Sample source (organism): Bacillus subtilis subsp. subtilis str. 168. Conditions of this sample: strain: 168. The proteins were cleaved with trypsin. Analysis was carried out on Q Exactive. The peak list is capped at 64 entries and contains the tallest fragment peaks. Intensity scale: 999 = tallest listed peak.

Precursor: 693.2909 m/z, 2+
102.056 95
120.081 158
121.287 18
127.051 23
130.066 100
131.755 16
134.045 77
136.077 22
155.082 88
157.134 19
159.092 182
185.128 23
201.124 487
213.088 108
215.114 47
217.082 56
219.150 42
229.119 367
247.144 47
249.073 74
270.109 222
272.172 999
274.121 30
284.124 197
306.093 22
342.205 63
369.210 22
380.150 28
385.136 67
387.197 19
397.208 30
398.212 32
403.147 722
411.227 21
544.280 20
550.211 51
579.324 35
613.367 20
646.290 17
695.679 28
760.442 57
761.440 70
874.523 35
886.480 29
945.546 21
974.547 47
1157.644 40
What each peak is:
| m/z | ion |
|---|---|
| 102.056 | Imm-E |
| 120.081 | Imm-F |
| 134.045 | y1 |
| 136.077 | Imm-Y |
| 155.082 | int. PG |
| 201.124 | a2 |
| 217.082 | int. SE |
| 229.119 | b2 |
| 249.073 | y2 |
| 270.109 | int. PGD |
| 306.093 | y3 |
| 342.205 | b3 |
| 385.136 | y4-H2O |
| 403.147 | y4 |
| 411.227 | b4-H2O |
| 550.211 | y5 |
Possible identities:
1) DLLSEYDFPGDD | secure, 99%
Elemental formula: C61H84N12O25
Calculated monoisotopic mass: 1384.5671 Da
Precursor mass error: +0.1 ppm
Explained intensity: 52%
Cleavages seen: 7 of 11
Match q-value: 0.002
Source protein: Elongation factor Tu (tuf, P33166)
Protein positions: 157-168
Taxon: Bacillus subtilis
Precursor neutral mass: 1384.567 Da
Stretches of unproven order: D1-L2, S4-D7